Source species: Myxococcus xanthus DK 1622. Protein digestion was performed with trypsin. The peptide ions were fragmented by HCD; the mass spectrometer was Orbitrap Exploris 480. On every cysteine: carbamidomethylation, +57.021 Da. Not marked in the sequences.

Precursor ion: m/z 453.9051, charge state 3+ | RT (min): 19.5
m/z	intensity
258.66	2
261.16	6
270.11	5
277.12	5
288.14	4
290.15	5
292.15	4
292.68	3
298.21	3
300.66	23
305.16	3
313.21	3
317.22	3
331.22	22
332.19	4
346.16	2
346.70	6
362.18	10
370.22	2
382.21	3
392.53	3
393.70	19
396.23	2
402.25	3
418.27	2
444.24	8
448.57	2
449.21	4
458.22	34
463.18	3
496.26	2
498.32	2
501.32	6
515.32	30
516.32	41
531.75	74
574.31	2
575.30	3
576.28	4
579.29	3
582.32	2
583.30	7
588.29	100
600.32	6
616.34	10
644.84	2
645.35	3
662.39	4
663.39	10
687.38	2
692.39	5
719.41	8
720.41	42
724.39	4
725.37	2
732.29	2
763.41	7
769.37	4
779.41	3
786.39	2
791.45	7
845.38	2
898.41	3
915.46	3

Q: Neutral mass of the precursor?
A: Neutral mass = 3 × (m/z − 1.00728) = 1358.693 Da.

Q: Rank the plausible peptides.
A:
  AILFEGEPGDRR (0.99)

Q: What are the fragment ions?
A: 331.22: y2, 600.32: y5, 300.66: y5++, 786.39: y7, 393.70: y7++, 458.22: y8++, 531.75: y9++, 588.29: y10++, 392.53: y10+++, 644.84: y11++, 298.21: b3, 313.21: y2-H2O, 582.32: y5-H2O, 583.30: y5-NH3, 292.15: y5-NH3++, 769.37: y7-NH3, 898.41: y8-NH3, 449.21: y8-H2O++, 579.29: y10-H2O++, 261.16: int(LF), 270.11: int(PGD), 277.12: int(FE), 463.18: int(FEGE)